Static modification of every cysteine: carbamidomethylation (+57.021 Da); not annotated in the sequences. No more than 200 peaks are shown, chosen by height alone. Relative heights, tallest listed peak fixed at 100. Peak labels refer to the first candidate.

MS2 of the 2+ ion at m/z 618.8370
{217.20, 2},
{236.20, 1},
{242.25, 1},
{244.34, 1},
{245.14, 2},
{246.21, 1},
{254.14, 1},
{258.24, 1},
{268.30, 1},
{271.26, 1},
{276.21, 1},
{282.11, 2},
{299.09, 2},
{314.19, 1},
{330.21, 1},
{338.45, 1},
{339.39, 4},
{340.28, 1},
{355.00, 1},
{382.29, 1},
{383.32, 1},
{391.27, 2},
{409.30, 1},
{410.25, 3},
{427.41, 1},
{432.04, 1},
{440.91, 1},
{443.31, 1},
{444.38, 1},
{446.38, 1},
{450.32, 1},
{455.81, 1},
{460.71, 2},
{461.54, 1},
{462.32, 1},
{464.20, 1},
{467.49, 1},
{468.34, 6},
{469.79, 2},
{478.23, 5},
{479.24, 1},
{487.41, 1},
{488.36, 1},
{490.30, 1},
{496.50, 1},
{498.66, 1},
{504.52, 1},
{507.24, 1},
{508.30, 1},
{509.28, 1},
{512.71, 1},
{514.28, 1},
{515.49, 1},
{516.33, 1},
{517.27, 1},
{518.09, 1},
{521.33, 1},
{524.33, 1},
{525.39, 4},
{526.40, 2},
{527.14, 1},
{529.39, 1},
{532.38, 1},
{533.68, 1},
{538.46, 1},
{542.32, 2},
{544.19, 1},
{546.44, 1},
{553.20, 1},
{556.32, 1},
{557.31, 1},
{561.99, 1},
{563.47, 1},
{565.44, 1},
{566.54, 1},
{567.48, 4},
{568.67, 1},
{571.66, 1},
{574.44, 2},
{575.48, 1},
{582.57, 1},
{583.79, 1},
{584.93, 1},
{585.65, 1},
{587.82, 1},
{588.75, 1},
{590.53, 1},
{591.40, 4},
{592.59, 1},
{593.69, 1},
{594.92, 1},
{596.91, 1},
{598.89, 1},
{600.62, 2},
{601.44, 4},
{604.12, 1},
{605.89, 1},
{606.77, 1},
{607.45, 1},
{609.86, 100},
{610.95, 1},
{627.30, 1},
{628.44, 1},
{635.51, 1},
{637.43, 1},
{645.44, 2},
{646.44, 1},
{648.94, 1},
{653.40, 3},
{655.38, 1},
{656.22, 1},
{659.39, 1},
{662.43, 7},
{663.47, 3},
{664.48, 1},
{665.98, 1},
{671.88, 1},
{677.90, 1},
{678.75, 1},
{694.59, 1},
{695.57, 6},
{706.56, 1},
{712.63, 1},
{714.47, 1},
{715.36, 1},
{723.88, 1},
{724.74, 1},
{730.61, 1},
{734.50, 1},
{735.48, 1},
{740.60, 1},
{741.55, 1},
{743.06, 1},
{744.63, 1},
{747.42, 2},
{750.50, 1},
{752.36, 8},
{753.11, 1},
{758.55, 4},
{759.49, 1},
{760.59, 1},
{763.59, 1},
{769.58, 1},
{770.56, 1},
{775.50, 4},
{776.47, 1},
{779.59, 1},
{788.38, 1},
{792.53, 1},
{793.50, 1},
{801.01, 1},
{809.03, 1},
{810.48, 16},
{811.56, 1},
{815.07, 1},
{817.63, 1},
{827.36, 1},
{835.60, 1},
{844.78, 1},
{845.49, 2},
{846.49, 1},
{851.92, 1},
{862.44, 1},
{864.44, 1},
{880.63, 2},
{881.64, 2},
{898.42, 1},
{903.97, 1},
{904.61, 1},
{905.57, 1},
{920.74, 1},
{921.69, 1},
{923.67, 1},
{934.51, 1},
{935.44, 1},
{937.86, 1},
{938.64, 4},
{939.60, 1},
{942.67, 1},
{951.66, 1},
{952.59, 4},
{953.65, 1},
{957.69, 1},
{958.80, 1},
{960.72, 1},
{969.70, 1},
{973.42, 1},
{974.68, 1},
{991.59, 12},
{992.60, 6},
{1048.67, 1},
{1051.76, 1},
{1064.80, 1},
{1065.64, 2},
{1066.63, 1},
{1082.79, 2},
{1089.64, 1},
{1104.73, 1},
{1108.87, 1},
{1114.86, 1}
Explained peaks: 339.39 -> y3, 468.34 -> y4, 567.48 -> y5, 695.57 -> y6, 810.48 -> y7, 938.64 -> y8, 469.79 -> y8^2+, 542.32 -> b5, 1082.79 -> b10, 282.11 -> b3-NH3, 410.25 -> b4-NH3, 525.39 -> b5-NH3, 653.40 -> b6-NH3, 880.63 -> b8-H2O, 881.64 -> b8-NH3, 952.59 -> b9-NH3, 1065.64 -> b10-NH3, 609.86 -> p-H2O^2+, 568.67 -> y5 isotope, 811.56 -> y7 isotope, 939.60 -> y8 isotope, 953.65 -> b9-NH3 isotope, 1066.63 -> b10-NH3 isotope
Assignment: QGLQDQVEALK(+8)
Certainty: 99%
Modified residues: a heavy SILAC label on K11 | Elemental formula: C46[13C]6H89N13[15N]2O19 | Explained intensity: 50% | Bonds covered: 7 of 10 | Protein match: Bifunctional protein FolD (folD, A6QFS2) | Residues: 17-27 | Organism: Staphylococcus aureus

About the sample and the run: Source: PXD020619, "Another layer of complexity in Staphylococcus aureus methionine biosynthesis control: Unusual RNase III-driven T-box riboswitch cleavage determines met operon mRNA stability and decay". The sample material stems from Staphylococcus aureus subsp. aureus str. Newman. The digest was prepared with trypsin. Fragmented by CID. Fragment masses are of low resolution, good to about 0.5 m/z.